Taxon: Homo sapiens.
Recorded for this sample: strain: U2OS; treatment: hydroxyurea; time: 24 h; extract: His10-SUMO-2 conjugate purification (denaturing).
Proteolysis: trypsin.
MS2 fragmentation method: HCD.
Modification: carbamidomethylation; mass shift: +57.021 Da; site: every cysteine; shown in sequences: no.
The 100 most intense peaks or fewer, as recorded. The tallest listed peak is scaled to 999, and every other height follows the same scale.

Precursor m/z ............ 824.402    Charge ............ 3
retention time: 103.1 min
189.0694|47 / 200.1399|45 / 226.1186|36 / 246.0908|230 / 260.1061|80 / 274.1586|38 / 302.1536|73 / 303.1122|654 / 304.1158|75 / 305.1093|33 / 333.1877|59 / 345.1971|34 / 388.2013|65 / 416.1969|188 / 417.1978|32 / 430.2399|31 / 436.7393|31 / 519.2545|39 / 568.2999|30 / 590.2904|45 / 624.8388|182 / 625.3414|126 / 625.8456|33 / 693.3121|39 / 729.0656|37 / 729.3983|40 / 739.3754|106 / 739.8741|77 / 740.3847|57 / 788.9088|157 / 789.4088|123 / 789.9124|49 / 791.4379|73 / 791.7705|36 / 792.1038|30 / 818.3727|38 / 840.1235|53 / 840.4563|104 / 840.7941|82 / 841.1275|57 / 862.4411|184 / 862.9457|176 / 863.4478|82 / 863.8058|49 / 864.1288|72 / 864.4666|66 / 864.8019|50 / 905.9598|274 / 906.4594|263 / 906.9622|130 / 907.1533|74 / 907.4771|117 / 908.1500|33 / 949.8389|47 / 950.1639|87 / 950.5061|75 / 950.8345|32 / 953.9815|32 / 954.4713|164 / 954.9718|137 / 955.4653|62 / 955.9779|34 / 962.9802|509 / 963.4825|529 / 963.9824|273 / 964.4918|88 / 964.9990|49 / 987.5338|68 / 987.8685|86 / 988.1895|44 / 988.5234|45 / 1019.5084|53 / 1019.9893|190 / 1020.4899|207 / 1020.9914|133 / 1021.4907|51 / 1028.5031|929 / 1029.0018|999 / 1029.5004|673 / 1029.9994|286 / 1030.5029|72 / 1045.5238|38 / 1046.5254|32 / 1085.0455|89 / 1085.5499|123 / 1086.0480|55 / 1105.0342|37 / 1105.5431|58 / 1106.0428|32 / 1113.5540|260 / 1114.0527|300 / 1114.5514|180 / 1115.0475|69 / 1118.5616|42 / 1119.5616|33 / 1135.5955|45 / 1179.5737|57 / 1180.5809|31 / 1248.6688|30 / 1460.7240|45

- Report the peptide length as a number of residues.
  22 residues.

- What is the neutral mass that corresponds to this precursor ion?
  2470.184 Da, obtained as 3 × (m/z − 1.00728).

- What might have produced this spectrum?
  [Carbamyl]-AMGIMNSFVNDIFERIAGEASR
Match probability: 99%
Other candidates: none in contention

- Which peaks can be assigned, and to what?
  189.07 -> int. MG, 246.09 -> b2, 302.15 -> int. MGI, 303.11 -> b3, 304.12 -> b3 isotope, 333.19 -> y3, 388.20 -> a4, 416.20 -> b4, 417.20 -> b4 isotope, 430.24 -> y8++, 519.25 -> y5, 568.30 -> y10++, 590.29 -> y6, 624.84 -> y11++, 625.34 -> y11++ isotope, 625.85 -> y11++ 2nd isotope, 739.38 -> y13++, 739.87 -> y13++ isotope, 788.91 -> y14++, 789.41 -> y14++ isotope, 789.91 -> y14++ 2nd isotope, 862.44 -> y15++, 862.95 -> y15++ isotope, 863.45 -> y15++ 2nd isotope, 905.96 -> y16++, 906.46 -> y16++ isotope, 906.96 -> y16++ 2nd isotope, 953.98 -> y17-H2O++, 954.47 -> y17-NH3++, 954.97 -> y17-NH3++ isotope, 955.47 -> y17-NH3++ 2nd isotope, 962.98 -> y17++, 963.48 -> y17++ isotope, 963.98 -> y17++ 2nd isotope, 964.49 -> y17++ 3rd isotope, 1019.99 -> y18-NH3++, 1020.49 -> y18-NH3++ isotope, 1020.99 -> y18-NH3++ 2nd isotope, 1021.49 -> y18-NH3++ 3rd isotope, 1028.50 -> y18++, 1029.00 -> y18++ isotope, 1029.50 -> y18++ 2nd isotope, 1030.00 -> y18++ 3rd isotope, 1085.05 -> y19++, 1085.55 -> y19++ isotope, 1086.05 -> y19++ 2nd isotope, 1105.03 -> y20-NH3++, 1105.54 -> y20-NH3++ isotope, 1106.04 -> y20-NH3++ 2nd isotope, 1113.55 -> y20++, 1114.05 -> y20++ isotope, 1114.55 -> y20++ 2nd isotope, 1115.05 -> y20++ 3rd isotope, 1118.56 -> y10-NH3, 1119.56 -> y10-NH3 isotope, 1135.60 -> y10, 1248.67 -> y11, 1460.72 -> y13-NH3

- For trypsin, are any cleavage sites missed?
  Missed sites: 1, after R15.

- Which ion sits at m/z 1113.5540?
  The m/z 1113.5540 peak is y20++, meaning the last 20 residues (GIMNSFVNDIFERIAGEASR), charge 2+.

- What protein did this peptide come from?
  Histone H2B type 1-D (H2BC5, P58876), residues 59 to 80 (not unique: other genes encoding it, 11).